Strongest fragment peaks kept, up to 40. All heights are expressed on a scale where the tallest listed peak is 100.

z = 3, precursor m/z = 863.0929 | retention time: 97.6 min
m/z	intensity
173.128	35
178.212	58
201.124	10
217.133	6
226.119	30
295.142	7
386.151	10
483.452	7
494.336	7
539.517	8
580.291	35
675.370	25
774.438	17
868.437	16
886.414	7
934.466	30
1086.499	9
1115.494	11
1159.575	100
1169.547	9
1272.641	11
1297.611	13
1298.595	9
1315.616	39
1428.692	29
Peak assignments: 173.13 a2, 201.12 b2, 226.12 int PQ, 386.15 int PQC[Carbamidomethyl], 580.29 y10(2+), 675.37 y6, 774.44 y7, 868.44 b8, 934.47 y8, 1086.50 b9, 1159.58 y10, 1169.55 b10-H2O, 1272.64 y11, 1297.61 b11-H2O, 1298.60 b11-NH3, 1315.62 b11, 1428.69 b12
Ranking:
1. SITC[Carbamidomethyl]IHGVW[Dioxidation]TQLPQC[Carbamidomethyl]VATDQLK (toss-up)
Observed mass: 2586.257 Da

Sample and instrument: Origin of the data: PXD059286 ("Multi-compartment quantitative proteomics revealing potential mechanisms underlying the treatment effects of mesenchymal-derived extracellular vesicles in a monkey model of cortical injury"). Sample species: Macaca mulatta. Sample details: material: depleted plasma; health: cortical injury of primary motor cortex; time: 14 days after injury (before second infusion). enzyme=trypsin. The measurements used Orbitrap Fusion Lumos as the mass spectrometer and HCD for fragmentation.